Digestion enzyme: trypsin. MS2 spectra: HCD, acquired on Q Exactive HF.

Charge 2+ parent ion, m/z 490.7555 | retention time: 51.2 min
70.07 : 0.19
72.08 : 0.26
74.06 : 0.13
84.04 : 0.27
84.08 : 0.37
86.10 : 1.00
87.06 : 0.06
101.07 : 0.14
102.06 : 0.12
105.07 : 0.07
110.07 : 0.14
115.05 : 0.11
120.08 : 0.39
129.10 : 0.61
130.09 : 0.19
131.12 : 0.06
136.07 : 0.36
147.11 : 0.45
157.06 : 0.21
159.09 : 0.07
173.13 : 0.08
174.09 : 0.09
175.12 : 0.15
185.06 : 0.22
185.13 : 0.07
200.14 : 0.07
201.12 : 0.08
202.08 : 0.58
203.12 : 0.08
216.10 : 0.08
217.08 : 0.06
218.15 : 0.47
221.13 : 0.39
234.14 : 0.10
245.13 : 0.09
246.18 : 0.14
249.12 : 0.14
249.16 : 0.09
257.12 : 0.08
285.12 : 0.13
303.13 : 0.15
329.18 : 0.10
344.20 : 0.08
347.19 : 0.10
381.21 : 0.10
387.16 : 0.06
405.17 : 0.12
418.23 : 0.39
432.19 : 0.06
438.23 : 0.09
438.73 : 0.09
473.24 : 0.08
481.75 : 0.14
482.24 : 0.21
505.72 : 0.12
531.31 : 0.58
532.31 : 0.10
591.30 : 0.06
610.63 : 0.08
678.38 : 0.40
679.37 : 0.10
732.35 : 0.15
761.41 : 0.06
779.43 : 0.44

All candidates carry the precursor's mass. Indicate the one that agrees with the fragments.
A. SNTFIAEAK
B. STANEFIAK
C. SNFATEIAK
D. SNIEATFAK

The answer is A.

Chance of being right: 99%
Fragment annotation: 74.06 -> immonium T | 84.04 -> immonium E-H2O | 84.08 -> immonium K-NH3 | 86.10 -> immonium L/I | 87.06 -> immonium N | 102.06 -> immonium E | 120.08 -> immonium F | 129.10 -> y1-H2O | 130.09 -> y1-NH3 | 147.11 -> y1 | 174.09 -> a2 | 185.06 -> b2-NH3 | 185.13 -> internal IA | 200.14 -> y2-H2O | 201.12 -> y2-NH3 | 202.08 -> b2 | 216.10 -> internal NT | 218.15 -> y2 | 221.13 -> internal TF-CO | 249.12 -> internal TF | 285.12 -> b3-H2O | 303.13 -> b3 | 329.18 -> y3-H2O | 347.19 -> y3 | 381.21 -> y7-H2O(2+) | 418.23 -> y4 | 432.19 -> b4-H2O | 438.23 -> y8-H2O(2+) | 438.73 -> y8-NH3(2+) | 481.75 -> precursor-H2O(2+) | 482.24 -> precursor-NH3(2+) | 531.31 -> y5 | 678.38 -> y6 | 761.41 -> y7-H2O | 779.43 -> y7